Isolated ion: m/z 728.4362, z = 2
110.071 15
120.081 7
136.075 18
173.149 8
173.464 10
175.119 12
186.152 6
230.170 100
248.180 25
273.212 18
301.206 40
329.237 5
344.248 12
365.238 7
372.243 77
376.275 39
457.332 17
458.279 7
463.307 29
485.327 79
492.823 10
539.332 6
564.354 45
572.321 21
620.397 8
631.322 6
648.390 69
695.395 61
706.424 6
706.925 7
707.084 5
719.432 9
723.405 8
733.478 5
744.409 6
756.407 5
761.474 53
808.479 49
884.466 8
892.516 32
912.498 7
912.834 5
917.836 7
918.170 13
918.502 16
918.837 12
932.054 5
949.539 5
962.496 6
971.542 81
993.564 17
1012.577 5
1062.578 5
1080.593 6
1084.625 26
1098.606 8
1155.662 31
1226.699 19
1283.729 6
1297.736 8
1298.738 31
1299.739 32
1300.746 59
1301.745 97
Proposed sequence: (+229.16)-AAIYLMTSK(+229.16) (confidence 0.99)
Mods: a TMT 6/10/11-plex tag on the N-terminus and a TMT 6/10/11-plex tag on K9 | Chemical formula: C61[13C]8H116N12[15N]2O17S | Theoretical neutral mass: 1454.8573 Da | Intensity explained: 64% | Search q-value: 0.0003 | Organism: Chaetomium thermophilum | Residues whose order the peaks leave open: none
Labelled peaks: 376.275 -> y1 +K(+229.16) | 463.307 -> y2 +S | 564.354 -> y3 +T | 695.395 -> y4 +M | 808.479 -> y5 +L | 971.542 -> y6 +Y | 1084.625 -> y7 +I | 1155.662 -> y8 +A | 301.206 -> b1 +(+229.16)-A | 372.243 -> b2 +A | 485.327 -> b3 +I | 648.390 -> b4 +Y | 761.474 -> b5 +L | 892.516 -> b6 +M | 993.564 -> b7 +T | 1080.593 -> b8 +S | 1062.578 -> b8-18 | 273.212 -> a1 | 344.248 -> a2 | 457.332 -> a3 | 620.397 -> a4 | 733.478 -> a5 | 719.432 -> precursor-18^2 | 136.075 -> imm. Y | 230.170 -> intact tag

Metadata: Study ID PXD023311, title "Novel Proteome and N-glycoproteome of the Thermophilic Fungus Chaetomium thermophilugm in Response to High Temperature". The sample analysed here came from Thermochaetoides thermophila. Sample details: strain: CGMCC 3.17990; material: mycelium; medium: CCM medium; time: 3 days growth; temperature: 30, 50 and 55 °C mixed in one TMT set; fraction: 17. The proteins were cleaved with trypsin. The fragmentation method was HCD, and the measurements were made on Q Exactive Plus.